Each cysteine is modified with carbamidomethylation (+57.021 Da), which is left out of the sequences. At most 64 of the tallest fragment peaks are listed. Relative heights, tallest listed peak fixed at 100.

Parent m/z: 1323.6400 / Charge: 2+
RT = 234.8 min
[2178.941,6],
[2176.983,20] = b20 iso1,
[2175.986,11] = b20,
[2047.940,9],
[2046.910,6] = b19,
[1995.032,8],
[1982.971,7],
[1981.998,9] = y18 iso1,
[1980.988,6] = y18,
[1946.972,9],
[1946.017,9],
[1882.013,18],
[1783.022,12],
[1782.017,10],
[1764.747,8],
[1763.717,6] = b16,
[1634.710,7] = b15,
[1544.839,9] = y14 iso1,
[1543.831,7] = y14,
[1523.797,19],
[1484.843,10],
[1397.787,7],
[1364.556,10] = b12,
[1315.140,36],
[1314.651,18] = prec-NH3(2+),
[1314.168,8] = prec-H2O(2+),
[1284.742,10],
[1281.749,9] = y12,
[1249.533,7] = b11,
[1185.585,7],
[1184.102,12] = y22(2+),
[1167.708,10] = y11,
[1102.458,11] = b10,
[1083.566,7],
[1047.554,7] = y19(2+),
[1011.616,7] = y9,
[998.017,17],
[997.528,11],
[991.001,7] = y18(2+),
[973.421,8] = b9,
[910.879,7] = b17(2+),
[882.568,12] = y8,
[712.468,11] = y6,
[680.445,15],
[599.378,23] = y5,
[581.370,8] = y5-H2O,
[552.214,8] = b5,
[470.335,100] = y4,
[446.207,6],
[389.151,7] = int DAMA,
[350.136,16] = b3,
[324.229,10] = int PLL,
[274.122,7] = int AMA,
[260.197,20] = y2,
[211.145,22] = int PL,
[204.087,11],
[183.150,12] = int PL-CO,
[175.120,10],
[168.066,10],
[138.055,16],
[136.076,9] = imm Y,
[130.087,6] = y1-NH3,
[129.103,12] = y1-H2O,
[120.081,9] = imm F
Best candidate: YDAMALGNHEFDNGVEGLIEPLLK with an M+1 precursor [fairly high]
Modifications: none
Formula: C118H181N29O38S
Theoretical neutral mass: 2644.2843 Da
Matched intensity: 63%
Bond coverage: 16 of 23
Protein match: 5'-nucleotidase (NT5E, P21589)
Organism: Homo sapiens
Order not fixed by the main ion series: Y1-D2, M4-A5, G7-H9, G14-V15, P21-L22, L23-K24

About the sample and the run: The sample material stems from Homo sapiens. Conditions of this sample: material: cells; extract: HLA class I bound peptides (immunoprecipitation); fraction: SCX fraction 2. Fragmentation technique: HCD.